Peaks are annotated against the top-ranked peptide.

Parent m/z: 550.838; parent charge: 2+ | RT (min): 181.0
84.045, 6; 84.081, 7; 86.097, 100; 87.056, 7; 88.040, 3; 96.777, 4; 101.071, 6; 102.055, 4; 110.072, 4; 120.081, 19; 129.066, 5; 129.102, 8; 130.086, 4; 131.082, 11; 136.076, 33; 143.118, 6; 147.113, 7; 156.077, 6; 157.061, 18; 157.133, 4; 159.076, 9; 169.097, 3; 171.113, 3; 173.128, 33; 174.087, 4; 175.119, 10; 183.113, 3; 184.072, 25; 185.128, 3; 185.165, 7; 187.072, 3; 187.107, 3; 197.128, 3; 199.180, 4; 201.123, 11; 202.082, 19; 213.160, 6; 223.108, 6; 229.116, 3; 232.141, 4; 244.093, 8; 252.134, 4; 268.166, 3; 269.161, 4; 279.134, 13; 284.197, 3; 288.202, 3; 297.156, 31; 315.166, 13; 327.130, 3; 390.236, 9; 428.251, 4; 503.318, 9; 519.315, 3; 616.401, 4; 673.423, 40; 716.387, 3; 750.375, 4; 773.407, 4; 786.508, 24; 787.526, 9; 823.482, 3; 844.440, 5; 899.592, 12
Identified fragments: y_1 +K (147.11) | y_4 +GSV (390.24) | y_5 +I (503.32) | y_6 +I (616.40) | y_7 +G (673.42) | y_8 +L (786.51) | y_9 +L (899.59) | b_2 +(cam)-GS (202.08) | b_3 +L (315.17) | b_4 +L (428.25) | y_1-H2O (129.10) | y_1-NH3 (130.09) | b_2-H2O (184.07) | b_3-H2O (297.16) | a_1 (87.06) | a_2 (174.09) | internal-LG-CO (143.12) | internal-SV-H2O (169.10) | internal-LG (171.11) | internal-SL-CO (173.13) | internal-SL-H2O (183.11) | internal-SV (187.11) | internal-SL (201.12) | internal-LLG (284.20) | imm K-NH3 (84.08) | imm L/I (86.10)
Ranked matches:
- (cam)-GSLLGIIGSVK: fair, 70%

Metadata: The study examines how naturally resistant marine Synechococcus cyanobacteria resist infection by specialist and generalist cyanophages, and whether resistance acts outside the cell (blocking entry) or inside it (arrest during infection). Proteomics was run on cyanobacterial cultures infected with cyanophages, plus an uninfected culture. Digestion of the proteins employed trypsin. The fragmentation method was HCD, and the measurements were made on Q Exactive.